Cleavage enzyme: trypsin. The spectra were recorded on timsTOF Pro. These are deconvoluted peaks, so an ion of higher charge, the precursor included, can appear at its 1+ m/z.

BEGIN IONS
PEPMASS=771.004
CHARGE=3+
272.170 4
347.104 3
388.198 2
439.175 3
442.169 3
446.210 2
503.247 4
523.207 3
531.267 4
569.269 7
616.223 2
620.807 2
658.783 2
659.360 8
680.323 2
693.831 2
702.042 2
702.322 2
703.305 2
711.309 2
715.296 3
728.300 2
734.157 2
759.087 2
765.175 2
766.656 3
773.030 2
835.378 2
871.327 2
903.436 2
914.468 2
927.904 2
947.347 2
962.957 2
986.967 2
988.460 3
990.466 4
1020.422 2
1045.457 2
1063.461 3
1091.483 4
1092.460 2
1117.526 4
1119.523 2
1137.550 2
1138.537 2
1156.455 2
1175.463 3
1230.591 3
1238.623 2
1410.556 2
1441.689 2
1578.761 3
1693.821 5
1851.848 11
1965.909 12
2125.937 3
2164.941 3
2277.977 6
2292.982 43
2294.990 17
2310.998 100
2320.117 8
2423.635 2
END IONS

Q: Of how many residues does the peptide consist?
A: The peptide is 19 residues long.

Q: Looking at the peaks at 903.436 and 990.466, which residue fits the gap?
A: A residue mass of 87.032, that of serine (S), matches the observed gap of 87.030.

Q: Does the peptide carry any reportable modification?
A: Affirmative: carbamidomethylation on C3, carbamidomethylation on C5 and carbamidomethylation on C16.

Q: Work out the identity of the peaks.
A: y2 = 272.170, y4 = 531.267, y5 = 659.360, y7 = 903.436, y8 = 990.466, y9 = 1137.550, y9++ = 569.269, y15 = 1851.848, y18++ = 1091.483, b3 = 347.104, b7 = 871.327, b17++ = 1020.422, y9-H2O = 1119.523, y18-NH3 = 2164.941, b4-H2O = 442.169, b10-H2O = 1156.455, p = 2310.998

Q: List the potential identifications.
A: EGC[+57.0215]LC[+57.0215]NHGFVFSEDKC[+57.0215]VPR
Confidence in the match: 0.99